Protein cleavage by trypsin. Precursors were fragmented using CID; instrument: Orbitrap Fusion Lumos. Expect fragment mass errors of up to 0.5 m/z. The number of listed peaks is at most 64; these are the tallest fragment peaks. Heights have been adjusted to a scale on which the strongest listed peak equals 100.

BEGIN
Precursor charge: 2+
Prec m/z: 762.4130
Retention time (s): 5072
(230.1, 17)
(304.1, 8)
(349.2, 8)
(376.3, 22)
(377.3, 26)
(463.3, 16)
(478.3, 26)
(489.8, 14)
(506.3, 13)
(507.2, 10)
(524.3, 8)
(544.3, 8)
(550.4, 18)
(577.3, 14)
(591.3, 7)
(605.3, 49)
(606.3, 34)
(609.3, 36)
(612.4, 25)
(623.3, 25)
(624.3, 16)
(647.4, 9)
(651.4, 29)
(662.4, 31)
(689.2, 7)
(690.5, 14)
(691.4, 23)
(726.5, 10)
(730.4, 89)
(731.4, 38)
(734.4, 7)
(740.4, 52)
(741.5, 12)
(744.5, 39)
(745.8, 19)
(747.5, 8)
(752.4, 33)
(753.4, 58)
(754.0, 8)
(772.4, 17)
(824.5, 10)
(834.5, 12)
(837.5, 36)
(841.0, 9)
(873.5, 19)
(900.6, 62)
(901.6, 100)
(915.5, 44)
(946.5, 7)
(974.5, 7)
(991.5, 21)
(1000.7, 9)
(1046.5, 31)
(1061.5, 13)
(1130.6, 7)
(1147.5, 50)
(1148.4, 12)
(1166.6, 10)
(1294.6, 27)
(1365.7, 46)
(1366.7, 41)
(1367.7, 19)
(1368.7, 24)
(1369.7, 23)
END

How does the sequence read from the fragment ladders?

The precursor m/z of 762.4130 at charge 2+ translates to a neutral mass of 1522.811 Da.

Reading from the C-terminal end, the y series starts at water plus a proton (19.018):
y1 376.3: +357.3 = K(+229.16)
y2 463.3: +87.0 = S
y3 550.4: +87.1 = S
y4 651.4: +101.0 = T
y5 752.4: +101.0 = T
y6 915.5: +163.1 = Y
y7 1046.5: +131.0 = M
y8 1147.5: +101.0 = T
Taking the last y ion from MH+ leaves 376.3 = F with the terminal +229.16

The b series is read from the N-terminus and starts from a proton (1.007):
b1 377.3: +376.3 = F with the terminal +229.16
b2 478.3: +101.0 = T
b3 609.3: +131.0 = M
b4 772.4: +163.1 = Y
b5 873.5: +101.1 = T
b6 974.5: +101.0 = T
b7 1061.5: +87.0 = S
Between the last b ion and the whole peptide (MH+ - H2O): 444.3 = a gap consistent with K(+229.16) + S

Sequence matched: [TMT6plex]-FTMYTTSSK[TMT6plex] (theoretical mass 1522.811 Da).

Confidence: 0.99
Peaks accounted for: 349.2 a1, 376.3 y1, 377.3 b1, 463.3 y2, 478.3 b2, 524.3 y7++, 550.4 y3, 591.3 b3-H2O, 609.3 b3, 651.4 y4, 734.4 y5-H2O, 752.4 y5, 753.4 precursor-H2O++, 772.4 b4, 873.5 b5, 915.5 y6, 946.5 a6, 974.5 b6, 1046.5 y7, 1061.5 b7, 1147.5 y8, 1148.4 y8 13C